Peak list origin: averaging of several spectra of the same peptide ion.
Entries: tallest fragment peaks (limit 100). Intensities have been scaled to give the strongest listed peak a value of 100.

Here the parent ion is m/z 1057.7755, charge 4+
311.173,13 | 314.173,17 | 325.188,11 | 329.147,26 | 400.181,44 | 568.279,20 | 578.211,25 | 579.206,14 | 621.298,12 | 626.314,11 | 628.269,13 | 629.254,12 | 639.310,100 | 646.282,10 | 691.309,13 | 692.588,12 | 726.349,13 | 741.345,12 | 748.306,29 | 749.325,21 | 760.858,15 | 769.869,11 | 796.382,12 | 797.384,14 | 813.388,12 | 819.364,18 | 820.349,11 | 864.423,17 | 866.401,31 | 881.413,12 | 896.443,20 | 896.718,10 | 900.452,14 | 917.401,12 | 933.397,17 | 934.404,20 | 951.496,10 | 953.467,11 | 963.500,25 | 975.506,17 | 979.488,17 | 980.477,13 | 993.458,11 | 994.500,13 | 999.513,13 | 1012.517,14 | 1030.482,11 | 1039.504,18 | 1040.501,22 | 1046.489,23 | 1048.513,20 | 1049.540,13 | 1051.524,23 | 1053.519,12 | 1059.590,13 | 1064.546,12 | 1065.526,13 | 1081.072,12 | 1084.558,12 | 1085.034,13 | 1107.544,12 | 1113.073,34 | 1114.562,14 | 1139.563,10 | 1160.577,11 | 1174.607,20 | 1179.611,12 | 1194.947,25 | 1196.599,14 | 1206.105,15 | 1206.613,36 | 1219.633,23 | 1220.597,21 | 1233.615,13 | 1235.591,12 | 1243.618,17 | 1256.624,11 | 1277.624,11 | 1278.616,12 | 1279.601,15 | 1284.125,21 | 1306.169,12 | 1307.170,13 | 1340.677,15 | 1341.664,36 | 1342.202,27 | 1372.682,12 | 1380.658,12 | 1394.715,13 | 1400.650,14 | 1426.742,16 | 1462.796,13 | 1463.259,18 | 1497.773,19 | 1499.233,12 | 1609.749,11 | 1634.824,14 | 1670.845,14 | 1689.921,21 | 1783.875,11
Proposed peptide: TAGSSGANPFAC(+57.02)IAAGIASLWGPAHGGANEAALKM(+15.99)LEEISSVK
P(correct): 0.90
Other possibilities: -
Formula: C183H291N51O60S2 | Calculated monoisotopic mass: 4227.0729 Da | Bond coverage: 11 of 42 | Taxon: Escherichia coli
Fragment assignments: 628.269 b8-H2O, 629.254 b8-NH3, 646.282 b8, 951.496 y28+++, 1051.524 y9, 1053.519 precursor-NH3++++, 1081.072 y22-CH4SO++, 1084.558 y21++, 1113.073 y22++, 1194.947 y35+++, 1206.105 y23++, 1206.613 y23++ iso1, 1256.624 y37+++, 1306.169 y25++, 1341.664 y26++, 1426.742 y28++, 1497.773 y30++, 1783.875 b37++

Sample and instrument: The sample was taken from Escherichia coli. Ion dissociation was performed by HCD.